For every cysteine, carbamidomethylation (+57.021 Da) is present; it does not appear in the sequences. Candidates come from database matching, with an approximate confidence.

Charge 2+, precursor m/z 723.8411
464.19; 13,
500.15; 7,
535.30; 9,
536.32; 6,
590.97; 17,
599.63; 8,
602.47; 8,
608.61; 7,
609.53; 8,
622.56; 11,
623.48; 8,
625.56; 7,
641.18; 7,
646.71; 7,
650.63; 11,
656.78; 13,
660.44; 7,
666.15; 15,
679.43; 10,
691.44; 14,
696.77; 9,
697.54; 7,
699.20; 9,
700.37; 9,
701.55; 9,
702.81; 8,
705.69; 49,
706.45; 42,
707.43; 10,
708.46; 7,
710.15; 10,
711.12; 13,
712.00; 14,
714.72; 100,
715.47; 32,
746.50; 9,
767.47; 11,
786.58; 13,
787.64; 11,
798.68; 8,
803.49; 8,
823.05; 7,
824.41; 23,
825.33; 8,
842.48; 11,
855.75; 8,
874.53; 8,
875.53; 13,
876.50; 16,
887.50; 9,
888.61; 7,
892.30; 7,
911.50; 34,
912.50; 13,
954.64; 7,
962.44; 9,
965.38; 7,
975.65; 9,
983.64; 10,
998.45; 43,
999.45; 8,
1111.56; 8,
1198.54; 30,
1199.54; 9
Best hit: TFSLSSGTMASTEK
Confidence: 99%
Mass error: -2.2 ppm; Matched intensity: 37%; Bond coverage: 9 of 13; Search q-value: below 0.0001; Neutral mass: 1445.668 Da; Residues whose order the peaks leave open: T1-F2, S11-K14
Peaks accounted for: 464.19 y4; 535.30 y5; 666.15 y6; 767.47 y7; 824.41 y8; 911.50 y9; 998.45 y10; 1111.56 y11; 1198.54 y12; 983.64 b10; 965.38 b10-H2O; 714.72 precursor-H2O++; 825.33 y8 13C; 999.45 y10 13C; 1199.54 y12 13C

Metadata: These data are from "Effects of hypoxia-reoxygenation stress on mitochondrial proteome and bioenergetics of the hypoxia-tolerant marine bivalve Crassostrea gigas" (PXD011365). The sample analysed here came from Magallana gigas. The sample: material: gill mitochondria; extract: phosphoprotein-enriched mitochondrial proteins. Enzymatic digestion was performed using trypsin. Fragment tolerance: 0.5 m/z.